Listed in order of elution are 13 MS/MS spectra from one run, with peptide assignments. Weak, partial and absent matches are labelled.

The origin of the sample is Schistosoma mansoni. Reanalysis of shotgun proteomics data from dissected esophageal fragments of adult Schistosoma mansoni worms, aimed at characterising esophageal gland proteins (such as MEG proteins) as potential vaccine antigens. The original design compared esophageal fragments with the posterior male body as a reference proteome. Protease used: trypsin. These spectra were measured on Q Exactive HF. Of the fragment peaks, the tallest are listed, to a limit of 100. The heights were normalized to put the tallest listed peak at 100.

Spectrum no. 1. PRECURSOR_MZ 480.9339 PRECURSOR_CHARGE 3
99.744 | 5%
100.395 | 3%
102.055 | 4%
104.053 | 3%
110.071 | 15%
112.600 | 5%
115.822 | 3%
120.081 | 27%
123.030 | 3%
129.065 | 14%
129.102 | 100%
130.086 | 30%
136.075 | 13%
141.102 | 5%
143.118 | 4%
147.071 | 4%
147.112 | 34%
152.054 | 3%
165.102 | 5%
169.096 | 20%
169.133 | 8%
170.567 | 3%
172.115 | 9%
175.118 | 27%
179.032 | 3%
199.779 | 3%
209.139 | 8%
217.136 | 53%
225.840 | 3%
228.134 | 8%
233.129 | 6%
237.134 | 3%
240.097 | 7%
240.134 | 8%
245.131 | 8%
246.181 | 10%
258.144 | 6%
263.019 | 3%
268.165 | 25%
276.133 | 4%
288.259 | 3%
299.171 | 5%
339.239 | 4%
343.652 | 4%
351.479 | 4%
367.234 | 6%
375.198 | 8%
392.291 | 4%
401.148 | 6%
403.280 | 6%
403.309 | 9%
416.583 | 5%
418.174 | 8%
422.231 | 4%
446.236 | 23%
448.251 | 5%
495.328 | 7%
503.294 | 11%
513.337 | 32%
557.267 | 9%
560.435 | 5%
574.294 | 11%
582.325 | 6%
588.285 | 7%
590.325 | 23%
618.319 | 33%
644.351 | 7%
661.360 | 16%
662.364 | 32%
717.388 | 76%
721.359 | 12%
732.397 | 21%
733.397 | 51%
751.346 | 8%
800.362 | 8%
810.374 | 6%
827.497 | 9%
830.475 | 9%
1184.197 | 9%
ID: KEC(cam)PVGEKPAVVK
Conf.: 90%
Monoisotopic mass: 1439.7806 Da | Precursor mass error: -0.5 ppm | Bond coverage: 7 of 12
Labelled peaks: 147.112 (y1), 246.181 (y2), 513.337 (y5), 827.497 (y8), 258.144 (b2), 418.174 (b3), 800.362 (b7), 129.102 (y1-H2O), 130.086 (y1-NH3), 240.134 (b2-H2O), 401.148 (b3-NH3), 102.055 (immonium E)
Likely co-fragmented peptide: GAVAAAATATR [z=2] - 129.065 (b2), 175.118 (y1), 228.134 (b3), 299.171 (b4), 448.251 (y4), 590.325 (y6), 661.360 (y7), 732.397 (y8)

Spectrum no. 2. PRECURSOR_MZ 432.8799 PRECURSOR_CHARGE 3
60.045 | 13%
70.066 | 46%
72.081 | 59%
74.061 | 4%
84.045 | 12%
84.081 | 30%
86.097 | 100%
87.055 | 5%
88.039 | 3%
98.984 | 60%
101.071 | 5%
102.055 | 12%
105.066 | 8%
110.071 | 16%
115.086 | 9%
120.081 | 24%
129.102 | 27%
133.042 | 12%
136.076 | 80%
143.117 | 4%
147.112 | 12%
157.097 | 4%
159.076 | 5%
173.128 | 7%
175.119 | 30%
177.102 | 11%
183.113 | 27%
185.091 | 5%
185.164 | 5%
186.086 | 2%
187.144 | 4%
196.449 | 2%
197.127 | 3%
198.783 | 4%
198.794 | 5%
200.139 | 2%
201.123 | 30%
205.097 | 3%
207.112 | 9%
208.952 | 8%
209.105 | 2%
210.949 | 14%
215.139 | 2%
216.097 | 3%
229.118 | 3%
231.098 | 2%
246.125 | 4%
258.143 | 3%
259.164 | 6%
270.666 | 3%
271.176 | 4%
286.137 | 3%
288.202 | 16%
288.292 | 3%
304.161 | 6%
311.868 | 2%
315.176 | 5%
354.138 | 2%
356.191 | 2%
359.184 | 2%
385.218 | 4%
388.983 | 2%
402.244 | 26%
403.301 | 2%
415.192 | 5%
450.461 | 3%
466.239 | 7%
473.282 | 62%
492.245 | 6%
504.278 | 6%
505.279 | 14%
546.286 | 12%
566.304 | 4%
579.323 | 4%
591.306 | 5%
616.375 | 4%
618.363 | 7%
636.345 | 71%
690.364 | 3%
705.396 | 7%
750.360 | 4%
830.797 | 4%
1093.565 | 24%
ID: KAEYVC(cam)IEER
Conf.: 98%
Monoisotopic mass: 1295.6180 Da | Precursor mass error: -0.1 ppm | Bond coverage: 6 of 9
Labelled peaks: 175.119 (y1), 304.161 (y2), 546.286 (y4), 200.139 (b2), 492.245 (b4), 591.306 (b5), 415.192 (y3-H2O), 183.113 (b2-NH3), 72.081 (immonium V), 84.045 (immonium E-H2O), 84.081 (immonium K-NH3), 86.097 (immonium L/I), 102.055 (immonium E), 133.042 (immonium C(cam)), 136.076 (immonium Y)

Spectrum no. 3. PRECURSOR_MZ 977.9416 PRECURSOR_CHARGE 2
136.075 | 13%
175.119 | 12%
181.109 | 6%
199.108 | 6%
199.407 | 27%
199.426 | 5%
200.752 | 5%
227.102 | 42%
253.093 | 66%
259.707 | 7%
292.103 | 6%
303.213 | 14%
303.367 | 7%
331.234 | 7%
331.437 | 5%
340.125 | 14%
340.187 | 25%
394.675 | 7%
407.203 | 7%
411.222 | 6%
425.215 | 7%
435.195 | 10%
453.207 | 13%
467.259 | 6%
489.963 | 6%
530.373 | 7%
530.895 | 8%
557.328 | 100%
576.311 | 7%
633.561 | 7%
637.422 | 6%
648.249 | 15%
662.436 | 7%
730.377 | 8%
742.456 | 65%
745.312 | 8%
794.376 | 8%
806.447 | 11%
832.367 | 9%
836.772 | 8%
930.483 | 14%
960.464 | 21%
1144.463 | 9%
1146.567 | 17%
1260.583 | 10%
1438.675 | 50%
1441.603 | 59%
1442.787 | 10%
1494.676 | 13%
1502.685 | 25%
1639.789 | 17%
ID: HDSLYESESIM(ox)AGTDRK
Conf.: 90%
Monoisotopic mass: 1953.8738 Da | Precursor mass error: -2.6 ppm | Bond coverage: 7 of 16
Labelled peaks: 303.213 (y2), 576.311 (y5), 794.376 (y7), 1502.685 (y13), 253.093 (b2), 340.125 (b3), 453.207 (b4), 745.312 (b6), 730.377 (y7-CH4SO), 1146.567 (y11-CH4SO), 1438.675 (y13-CH4SO), 435.195 (b4-H2O), 425.215 (a4), 136.075 (immonium Y)

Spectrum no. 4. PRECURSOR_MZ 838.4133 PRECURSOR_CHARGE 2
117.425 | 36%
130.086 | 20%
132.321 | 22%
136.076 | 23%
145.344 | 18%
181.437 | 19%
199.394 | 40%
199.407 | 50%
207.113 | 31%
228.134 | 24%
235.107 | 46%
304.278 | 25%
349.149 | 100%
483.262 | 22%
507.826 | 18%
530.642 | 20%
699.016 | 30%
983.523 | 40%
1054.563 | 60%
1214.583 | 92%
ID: AYNLC(cam)ASQTHVNVAK
Conf.: 90%
Monoisotopic mass: 1674.8148 Da | Precursor mass error: -1.6 ppm | Bond coverage: 5 of 14
Labelled peaks: 983.523 (y9), 1054.563 (y10), 1214.583 (y11), 235.107 (b2), 349.149 (b3), 130.086 (y1-NH3), 483.262 (y9-H2O^2+), 207.113 (a2), 228.134 (int. NL), 136.076 (immonium Y)

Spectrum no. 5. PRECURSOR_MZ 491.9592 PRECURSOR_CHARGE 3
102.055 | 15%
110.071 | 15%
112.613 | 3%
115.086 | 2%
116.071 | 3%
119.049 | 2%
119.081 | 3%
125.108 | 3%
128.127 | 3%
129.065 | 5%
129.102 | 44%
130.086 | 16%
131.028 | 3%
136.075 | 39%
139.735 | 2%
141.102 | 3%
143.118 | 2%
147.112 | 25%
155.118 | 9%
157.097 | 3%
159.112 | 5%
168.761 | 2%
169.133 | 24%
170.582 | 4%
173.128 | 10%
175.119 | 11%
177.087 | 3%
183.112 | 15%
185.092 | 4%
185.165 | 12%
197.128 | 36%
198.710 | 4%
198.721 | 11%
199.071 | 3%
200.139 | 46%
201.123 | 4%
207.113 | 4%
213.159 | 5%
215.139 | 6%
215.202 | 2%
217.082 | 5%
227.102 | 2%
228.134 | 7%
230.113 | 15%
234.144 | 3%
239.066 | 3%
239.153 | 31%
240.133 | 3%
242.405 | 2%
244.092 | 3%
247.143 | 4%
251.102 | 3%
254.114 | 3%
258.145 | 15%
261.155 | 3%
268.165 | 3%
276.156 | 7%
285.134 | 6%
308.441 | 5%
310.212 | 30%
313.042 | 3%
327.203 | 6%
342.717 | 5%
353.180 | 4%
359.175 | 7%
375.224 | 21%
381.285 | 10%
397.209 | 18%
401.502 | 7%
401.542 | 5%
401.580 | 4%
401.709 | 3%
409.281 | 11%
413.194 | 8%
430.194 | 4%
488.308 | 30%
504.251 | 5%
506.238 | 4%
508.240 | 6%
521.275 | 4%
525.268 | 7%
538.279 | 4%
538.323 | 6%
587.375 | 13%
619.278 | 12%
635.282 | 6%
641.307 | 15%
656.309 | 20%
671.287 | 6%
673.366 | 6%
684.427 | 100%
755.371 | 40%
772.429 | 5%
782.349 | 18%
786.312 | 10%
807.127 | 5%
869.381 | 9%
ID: KKYPSSVPVIVEK
Conf.: 99%
Monoisotopic mass: 1472.8603 Da | Precursor mass error: -3.0 ppm | Bond coverage: 7 of 12
Labelled peaks: 147.112 (y1), 276.156 (y2), 375.224 (y3), 488.308 (y4), 587.375 (y5), 684.427 (y6), 342.717 (y6^2+), 129.102 (b2^2+), 130.086 (y1-NH3), 258.145 (y2-H2O), 673.366 (b6-H2O), 772.429 (b7-H2O), 310.212 (int. PVI), 409.281 (int. VPVI), 538.323 (int. PVIVE), 102.055 (immonium E), 136.075 (immonium Y)
Likely co-fragmented peptide: NLVMQYSK [z=2] - 228.134 (b2), 234.144 (y2), 327.203 (b3), 397.209 (y3), 525.268 (y4), 656.309 (y5), 755.371 (y6)

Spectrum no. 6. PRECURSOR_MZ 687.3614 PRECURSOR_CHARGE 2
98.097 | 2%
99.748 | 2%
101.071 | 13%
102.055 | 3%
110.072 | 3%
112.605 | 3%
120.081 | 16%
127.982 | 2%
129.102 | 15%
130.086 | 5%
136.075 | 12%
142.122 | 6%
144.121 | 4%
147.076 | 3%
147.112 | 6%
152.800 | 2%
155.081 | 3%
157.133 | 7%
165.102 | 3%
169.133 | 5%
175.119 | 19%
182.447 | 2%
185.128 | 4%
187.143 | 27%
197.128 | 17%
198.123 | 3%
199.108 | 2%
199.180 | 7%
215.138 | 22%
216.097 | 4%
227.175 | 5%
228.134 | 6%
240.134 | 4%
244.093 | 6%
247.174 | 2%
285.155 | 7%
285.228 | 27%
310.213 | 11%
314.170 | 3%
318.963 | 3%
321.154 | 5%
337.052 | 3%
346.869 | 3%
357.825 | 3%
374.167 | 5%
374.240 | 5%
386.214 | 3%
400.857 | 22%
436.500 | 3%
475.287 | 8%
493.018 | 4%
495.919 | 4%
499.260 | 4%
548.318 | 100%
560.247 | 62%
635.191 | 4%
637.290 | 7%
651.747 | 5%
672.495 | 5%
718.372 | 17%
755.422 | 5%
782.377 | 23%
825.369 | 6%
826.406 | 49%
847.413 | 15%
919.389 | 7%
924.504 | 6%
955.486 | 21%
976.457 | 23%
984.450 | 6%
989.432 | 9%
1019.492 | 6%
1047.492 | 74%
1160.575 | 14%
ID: TPENLRDPLYR
Conf.: 80%
Labelled peaks: 175.119 (y1), 548.318 (y4), 199.108 (b2), 826.406 (b7), 321.154 (y2-NH3), 499.260 (int. NLRD), 102.055 (immonium E), 136.075 (immonium Y)
Likely co-fragmented peptide: ITIAEENETNIK [z=2] - 147.112 (y1), 215.138 (b2), 374.240 (y3), 475.287 (y4), 718.372 (y6), 847.413 (y7), 976.457 (y8), 1047.492 (y9), 1160.575 (y10)

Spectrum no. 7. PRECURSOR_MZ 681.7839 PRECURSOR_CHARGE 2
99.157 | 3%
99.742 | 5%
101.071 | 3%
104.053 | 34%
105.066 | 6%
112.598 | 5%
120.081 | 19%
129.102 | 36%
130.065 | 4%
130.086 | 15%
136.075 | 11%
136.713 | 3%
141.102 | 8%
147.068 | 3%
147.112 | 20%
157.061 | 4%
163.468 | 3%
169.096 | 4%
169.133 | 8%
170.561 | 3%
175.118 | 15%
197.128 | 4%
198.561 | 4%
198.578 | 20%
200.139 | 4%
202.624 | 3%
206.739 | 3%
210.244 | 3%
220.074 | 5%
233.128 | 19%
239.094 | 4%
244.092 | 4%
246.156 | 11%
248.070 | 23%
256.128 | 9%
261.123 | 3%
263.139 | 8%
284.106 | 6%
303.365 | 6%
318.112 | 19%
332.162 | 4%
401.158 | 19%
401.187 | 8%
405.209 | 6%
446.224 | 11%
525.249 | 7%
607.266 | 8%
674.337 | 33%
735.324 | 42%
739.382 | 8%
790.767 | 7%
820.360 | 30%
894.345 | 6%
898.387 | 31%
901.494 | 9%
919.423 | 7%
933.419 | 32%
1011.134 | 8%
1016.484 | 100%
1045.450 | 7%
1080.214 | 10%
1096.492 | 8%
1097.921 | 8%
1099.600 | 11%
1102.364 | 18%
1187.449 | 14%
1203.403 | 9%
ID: ADMFYGASDGNSK
Conf.: 99%
Monoisotopic mass: 1361.5558 Da | Precursor mass error: -1.9 ppm | Bond coverage: 6 of 12
Labelled peaks: 147.112 (y1), 405.209 (y4), 607.266 (y6), 735.324 (y8), 898.387 (y9), 1045.450 (y10), 318.112 (b3), 129.102 (y1-H2O), 130.086 (y1-NH3), 104.053 (immonium M), 120.081 (immonium F), 136.075 (immonium Y)

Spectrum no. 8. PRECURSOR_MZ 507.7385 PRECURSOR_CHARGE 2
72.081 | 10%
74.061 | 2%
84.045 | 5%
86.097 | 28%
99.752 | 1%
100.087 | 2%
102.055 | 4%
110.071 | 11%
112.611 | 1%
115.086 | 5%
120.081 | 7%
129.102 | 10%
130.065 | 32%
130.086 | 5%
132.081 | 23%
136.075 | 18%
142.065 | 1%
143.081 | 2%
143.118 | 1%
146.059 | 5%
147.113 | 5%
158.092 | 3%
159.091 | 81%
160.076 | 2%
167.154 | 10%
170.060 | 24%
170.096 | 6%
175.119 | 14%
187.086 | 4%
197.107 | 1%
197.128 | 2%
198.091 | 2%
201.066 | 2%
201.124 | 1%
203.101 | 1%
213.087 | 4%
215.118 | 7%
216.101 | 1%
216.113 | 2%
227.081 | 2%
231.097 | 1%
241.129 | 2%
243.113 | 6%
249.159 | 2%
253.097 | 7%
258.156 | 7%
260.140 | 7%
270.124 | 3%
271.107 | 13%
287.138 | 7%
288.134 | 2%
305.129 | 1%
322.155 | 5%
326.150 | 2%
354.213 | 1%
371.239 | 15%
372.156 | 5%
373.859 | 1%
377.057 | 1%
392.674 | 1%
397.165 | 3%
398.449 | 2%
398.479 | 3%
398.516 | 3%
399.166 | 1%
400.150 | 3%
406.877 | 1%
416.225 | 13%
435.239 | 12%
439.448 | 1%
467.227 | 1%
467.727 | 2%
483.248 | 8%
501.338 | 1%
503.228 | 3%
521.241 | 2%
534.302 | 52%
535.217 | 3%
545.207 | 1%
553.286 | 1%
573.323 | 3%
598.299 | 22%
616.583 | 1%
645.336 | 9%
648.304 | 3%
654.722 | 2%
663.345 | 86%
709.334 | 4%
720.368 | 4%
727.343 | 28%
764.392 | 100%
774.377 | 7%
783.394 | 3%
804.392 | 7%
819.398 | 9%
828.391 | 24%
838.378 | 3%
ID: WTEYLM(ox)R
Conf.: 99%
Monoisotopic mass: 1013.4641 Da | Precursor mass error: -1.6 ppm | Bond coverage: 6 of 6
Labelled peaks: 175.119 (y1), 322.155 (y2), 435.239 (y3), 598.299 (y4), 727.343 (y5), 828.391 (y6), 288.134 (b2), 158.092 (y1-NH3), 258.156 (y2-CH4SO), 305.129 (y2-NH3), 371.239 (y3-CH4SO), 534.302 (y4-CH4SO), 663.345 (y5-CH4SO), 709.334 (y5-H2O), 764.392 (y6-CH4SO), 270.124 (b2-H2O), 399.166 (b3-H2O), 260.140 (a2), 74.061 (immonium T), 84.045 (immonium E-H2O), 86.097 (immonium L/I), 102.055 (immonium E), 136.075 (immonium Y), 159.091 (immonium W)

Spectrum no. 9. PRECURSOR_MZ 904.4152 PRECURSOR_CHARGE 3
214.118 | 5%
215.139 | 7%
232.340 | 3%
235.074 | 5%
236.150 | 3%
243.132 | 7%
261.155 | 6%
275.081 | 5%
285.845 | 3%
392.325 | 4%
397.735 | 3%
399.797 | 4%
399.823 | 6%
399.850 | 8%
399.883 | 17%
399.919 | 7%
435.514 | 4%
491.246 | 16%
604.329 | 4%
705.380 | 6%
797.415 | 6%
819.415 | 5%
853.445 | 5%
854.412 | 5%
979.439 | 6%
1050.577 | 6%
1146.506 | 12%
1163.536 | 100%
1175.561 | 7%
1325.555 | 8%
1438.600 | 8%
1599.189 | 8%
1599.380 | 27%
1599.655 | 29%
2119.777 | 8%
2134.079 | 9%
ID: IEKDEVM(ox)SLNVNC(cam)PSC(cam)NTLTENK
Conf.: 90%
Monoisotopic mass: 2710.2248 Da | Precursor mass error: -0.4 ppm | Bond coverage: 8 of 22
Labelled peaks: 261.155 (y2), 491.246 (y4), 604.329 (y5), 705.380 (y6), 819.415 (y7), 1163.536 (y10), 243.132 (b2), 1175.561 (b10), 1146.506 (y10-NH3), 215.139 (a2), 214.118 (int. NV), 235.074 (int. M(ox)S), 275.081 (int. NC(cam))

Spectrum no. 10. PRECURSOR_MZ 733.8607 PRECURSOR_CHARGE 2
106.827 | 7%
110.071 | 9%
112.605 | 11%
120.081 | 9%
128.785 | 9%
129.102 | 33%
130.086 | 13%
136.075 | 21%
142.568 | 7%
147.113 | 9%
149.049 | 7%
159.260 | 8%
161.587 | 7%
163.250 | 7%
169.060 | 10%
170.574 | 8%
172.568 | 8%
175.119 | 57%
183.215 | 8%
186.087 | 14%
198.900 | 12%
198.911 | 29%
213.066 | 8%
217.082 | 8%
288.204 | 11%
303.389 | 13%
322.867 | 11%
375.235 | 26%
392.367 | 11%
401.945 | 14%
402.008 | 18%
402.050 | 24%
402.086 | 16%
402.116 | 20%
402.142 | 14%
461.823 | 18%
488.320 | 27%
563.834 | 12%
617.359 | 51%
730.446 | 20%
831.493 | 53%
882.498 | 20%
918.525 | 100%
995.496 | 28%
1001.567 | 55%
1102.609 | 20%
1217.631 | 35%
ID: GQDTM(ox)STIELSLR
Conf.: 99%
Monoisotopic mass: 1465.7083 Da | Precursor mass error: -1.0 ppm | Bond coverage: 9 of 12
Labelled peaks: 175.119 (y1), 288.204 (y2), 375.235 (y3), 488.320 (y4), 617.359 (y5), 730.446 (y6), 831.493 (y7), 918.525 (y8), 186.087 (b2), 1001.567 (y9-CH4SO), 1102.609 (y10-CH4SO), 1217.631 (y11-CH4SO), 169.060 (b2-NH3)

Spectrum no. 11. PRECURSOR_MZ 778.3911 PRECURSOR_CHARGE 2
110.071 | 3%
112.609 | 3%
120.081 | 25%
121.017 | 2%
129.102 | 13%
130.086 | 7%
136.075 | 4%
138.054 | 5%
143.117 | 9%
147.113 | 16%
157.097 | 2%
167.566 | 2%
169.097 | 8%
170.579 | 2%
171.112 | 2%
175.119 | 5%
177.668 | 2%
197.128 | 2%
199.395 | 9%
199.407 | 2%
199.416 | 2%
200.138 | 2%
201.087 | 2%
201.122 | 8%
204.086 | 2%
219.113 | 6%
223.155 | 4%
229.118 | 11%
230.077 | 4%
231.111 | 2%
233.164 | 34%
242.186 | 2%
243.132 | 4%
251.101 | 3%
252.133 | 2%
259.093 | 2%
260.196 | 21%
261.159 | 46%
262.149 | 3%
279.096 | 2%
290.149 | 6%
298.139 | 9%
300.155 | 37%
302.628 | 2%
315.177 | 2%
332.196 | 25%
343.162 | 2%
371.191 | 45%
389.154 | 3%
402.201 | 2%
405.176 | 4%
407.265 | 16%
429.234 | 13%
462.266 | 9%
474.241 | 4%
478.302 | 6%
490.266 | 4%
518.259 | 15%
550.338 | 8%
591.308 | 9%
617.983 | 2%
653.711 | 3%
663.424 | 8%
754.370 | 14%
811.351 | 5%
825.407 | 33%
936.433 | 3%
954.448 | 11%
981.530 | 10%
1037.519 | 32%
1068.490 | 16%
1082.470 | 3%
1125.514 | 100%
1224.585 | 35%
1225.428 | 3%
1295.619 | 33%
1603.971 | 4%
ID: LFAVGNEAYETVSR
Conf.: 99%
Monoisotopic mass: 1554.7678 Da | Precursor mass error: -0.1 ppm | Bond coverage: 11 of 13
Labelled peaks: 175.119 (y1), 262.149 (y2), 462.266 (y4), 591.308 (y5), 754.370 (y6), 825.407 (y7), 954.448 (y8), 1068.490 (y9), 1125.514 (y10), 1224.585 (y11), 1295.619 (y12), 261.159 (b2), 332.196 (b3), 936.433 (y8-H2O), 233.164 (a2), 129.102 (int. VG-CO), 143.117 (int. AV-CO), 157.097 (int. VG), 171.112 (int. AV), 201.087 (int. EA), 201.122 (int. TV), 219.113 (int. FA), 120.081 (immonium F), 136.075 (immonium Y)

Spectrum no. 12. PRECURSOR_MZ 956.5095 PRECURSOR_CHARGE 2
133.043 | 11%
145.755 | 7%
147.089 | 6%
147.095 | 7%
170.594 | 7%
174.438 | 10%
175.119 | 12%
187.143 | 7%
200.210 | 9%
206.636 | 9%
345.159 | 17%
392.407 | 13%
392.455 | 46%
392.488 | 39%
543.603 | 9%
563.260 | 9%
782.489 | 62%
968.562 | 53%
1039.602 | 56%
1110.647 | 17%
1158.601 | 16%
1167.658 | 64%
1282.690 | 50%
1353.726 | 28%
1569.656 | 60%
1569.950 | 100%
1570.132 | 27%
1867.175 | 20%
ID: TIC(cam)ALADGAAWPVQGLIR
Conf.: 90%
Monoisotopic mass: 1911.0037 Da | Precursor mass error: +0.4 ppm | Bond coverage: 8 of 17
Labelled peaks: 175.119 (y1), 782.489 (y7), 968.562 (y8), 1039.602 (y9), 1110.647 (y10), 1167.658 (y11), 1282.690 (y12), 1353.726 (y13), 187.143 (a2), 345.159 (int. IC(cam)A), 133.043 (immonium C(cam))

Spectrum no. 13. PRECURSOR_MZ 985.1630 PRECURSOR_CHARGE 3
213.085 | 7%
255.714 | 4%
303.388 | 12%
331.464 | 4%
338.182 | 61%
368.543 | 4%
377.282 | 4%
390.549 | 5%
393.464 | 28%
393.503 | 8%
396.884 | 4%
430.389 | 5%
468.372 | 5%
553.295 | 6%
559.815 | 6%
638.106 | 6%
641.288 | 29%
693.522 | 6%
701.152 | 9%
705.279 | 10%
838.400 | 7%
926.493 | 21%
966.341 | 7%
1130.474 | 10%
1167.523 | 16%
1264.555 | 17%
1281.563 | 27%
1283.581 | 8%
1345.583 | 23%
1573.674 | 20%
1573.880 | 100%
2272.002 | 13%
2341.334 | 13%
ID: AALDQSINLLETLLINTNDM(ox)ISTDYR
Conf.: 60%
Labelled peaks: 338.182 (y2), 641.288 (y5), 1130.474 (y9), 926.493 (b9), 1167.523 (y10-CH4SO), 1281.563 (y11-CH4SO)